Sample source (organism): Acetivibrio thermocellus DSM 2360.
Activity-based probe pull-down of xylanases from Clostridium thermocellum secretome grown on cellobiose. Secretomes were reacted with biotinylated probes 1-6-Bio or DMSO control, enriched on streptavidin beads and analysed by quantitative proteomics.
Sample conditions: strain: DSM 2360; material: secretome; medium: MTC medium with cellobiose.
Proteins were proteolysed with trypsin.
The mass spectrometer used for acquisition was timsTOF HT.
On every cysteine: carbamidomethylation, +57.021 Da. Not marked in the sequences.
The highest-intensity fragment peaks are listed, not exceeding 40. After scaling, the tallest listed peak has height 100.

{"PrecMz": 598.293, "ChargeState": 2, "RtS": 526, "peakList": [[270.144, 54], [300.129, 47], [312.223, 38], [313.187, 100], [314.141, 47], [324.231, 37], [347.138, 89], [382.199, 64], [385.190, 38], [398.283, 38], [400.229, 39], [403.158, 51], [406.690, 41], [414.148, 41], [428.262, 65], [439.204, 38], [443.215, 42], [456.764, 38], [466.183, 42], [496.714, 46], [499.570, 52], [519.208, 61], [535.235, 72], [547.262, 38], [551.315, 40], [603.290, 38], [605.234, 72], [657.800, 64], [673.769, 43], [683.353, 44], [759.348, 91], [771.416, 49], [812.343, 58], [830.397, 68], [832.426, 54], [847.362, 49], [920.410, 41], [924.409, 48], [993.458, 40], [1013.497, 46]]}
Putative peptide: AIAGLSMGGGQSF (possible, 60%)
Measured neutral mass: 1194.571 Da
Assignments: [(313.187, "b4"), (993.458, "y11-18"), (683.353, "b8-18")]